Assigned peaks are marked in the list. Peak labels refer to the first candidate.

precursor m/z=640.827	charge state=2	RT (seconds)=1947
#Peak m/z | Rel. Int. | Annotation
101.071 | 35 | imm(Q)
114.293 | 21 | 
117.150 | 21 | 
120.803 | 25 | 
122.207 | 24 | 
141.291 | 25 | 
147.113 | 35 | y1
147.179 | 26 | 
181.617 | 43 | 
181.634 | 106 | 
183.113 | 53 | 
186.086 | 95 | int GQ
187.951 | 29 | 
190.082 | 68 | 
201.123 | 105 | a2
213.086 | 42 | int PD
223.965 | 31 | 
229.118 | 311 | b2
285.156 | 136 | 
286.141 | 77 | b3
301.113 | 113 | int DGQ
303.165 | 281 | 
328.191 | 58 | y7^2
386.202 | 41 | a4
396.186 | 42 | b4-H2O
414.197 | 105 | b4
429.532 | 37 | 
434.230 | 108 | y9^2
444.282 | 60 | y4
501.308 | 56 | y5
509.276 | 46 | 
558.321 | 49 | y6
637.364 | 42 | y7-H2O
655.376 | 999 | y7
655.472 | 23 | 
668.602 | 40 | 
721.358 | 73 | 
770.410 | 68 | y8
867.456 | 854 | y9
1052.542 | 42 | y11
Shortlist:
1. IDGQPDPGGPTVK - confident
PTMs: none
Chemical formula: C55H89N15O20
Calculated monoisotopic mass: 1279.6408 Da
Cleavages seen: 9 of 12
Protein match: UPF0603 protein At1g54780, chloroplastic (At1g54780, Q9ZVL6)
Protein positions: 226-238
Species: Arabidopsis thaliana
Peptide ends: one end was not made by the enzyme

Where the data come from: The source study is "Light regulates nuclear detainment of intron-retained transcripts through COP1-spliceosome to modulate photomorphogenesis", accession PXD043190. This one is from Arabidopsis thaliana. Recorded for this sample: genotype: DCS1 overexpression (YFP tag); treatment: immunoprecipitation bait DCS1 (YFP tag). enzyme=trypsin. Peptides were fragmented with HCD and the spectra were recorded on Orbitrap Fusion.